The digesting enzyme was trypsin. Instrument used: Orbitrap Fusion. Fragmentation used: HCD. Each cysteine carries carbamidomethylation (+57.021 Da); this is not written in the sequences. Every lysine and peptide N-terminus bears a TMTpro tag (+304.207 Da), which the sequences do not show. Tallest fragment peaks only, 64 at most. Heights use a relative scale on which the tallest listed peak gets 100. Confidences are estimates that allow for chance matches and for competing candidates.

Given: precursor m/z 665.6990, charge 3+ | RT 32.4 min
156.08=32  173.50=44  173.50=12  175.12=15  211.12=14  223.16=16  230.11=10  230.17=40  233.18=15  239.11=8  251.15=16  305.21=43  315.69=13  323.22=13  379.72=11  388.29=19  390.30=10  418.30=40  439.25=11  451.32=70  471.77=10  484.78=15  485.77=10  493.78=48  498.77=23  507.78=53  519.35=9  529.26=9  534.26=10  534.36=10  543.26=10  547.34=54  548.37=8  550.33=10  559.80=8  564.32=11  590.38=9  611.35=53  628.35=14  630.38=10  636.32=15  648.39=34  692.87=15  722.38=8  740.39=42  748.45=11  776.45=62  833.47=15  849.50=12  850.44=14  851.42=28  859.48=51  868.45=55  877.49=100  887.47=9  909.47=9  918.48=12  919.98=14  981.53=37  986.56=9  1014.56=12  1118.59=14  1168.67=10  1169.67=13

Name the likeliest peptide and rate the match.
LETQTHIQECK
How sure: 0.99

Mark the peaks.
451.32 is y1+, 611.35 is y2+, 740.39 is y3+, 868.45 is y4+, 981.53 is y5+, 1118.59 is y6+, 559.80 is y6++, 418.30 is b1+, 547.34 is b2+, 648.39 is b3+, 776.45 is b4+, 877.49 is b5+, 1014.56 is b6+, 507.78 is b6++, 564.32 is b7++, 628.35 is b8++, 692.87 is b9++, 722.38 is y3-H2O+, 850.44 is y4-H2O+, 851.42 is y4-NH3+, 630.38 is b3-H2O+, 859.48 is b5-H2O+, 498.77 is b6-H2O++, 390.30 is a1+, 519.35 is a2+, 748.45 is a4+, 849.50 is a5+, 986.56 is a6+, 211.12 is int TH-CO, 223.16 is int HI-CO, 230.11 is int TQ, 239.11 is int TH, 251.15 is int HI, 305.21 is tag ion

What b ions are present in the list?
b1, b2, b3, b4, b5, b6, b7, b8 and b9.

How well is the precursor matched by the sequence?
The error is 0.0 ppm relative to the theoretical m/z of 665.6990.

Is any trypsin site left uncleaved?
Missed cleavages: none.